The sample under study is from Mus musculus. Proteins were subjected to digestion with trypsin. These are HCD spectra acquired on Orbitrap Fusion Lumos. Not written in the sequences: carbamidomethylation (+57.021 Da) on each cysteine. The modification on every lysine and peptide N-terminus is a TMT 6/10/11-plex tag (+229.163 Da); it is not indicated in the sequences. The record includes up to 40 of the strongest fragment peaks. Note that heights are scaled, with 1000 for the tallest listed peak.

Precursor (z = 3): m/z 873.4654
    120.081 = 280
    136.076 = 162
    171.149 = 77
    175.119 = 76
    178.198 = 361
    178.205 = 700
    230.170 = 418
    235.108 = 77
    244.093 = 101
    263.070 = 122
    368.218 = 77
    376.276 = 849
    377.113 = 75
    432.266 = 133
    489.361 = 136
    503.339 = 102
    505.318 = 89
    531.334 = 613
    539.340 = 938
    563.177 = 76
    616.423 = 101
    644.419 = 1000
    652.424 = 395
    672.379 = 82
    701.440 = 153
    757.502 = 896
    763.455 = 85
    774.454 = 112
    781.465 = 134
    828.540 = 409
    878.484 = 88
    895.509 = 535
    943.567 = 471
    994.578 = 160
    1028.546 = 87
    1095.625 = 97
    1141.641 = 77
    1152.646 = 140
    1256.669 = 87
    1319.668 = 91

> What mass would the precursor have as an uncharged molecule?
2617.374 Da; that is (m/z − 1.00728) times 3.

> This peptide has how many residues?
19 residues.

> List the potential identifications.
TTVLLADM[+15.9949]NDFGTVNEIYK
Probability correct: 0.99

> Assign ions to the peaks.
imm(F) (120.081), imm(Y) (136.076), intact tag (230.170), internal NE (244.093), internal DM[+15.9949] (263.070), y1 (376.276), internal DM[+15.9949]N (377.113), b2 (432.266), a3 (503.339), b3 (531.334), y2 (539.340), a4 (616.423), b4 (644.419), y3 (652.424), b5 (757.502), y4-H2O (763.455), y4 (781.465), b6 (828.540), y5-NH3 (878.484), y5 (895.509), b7 (943.567), y6 (994.578), y7 (1095.625), y8 (1152.646), b10 (1319.668)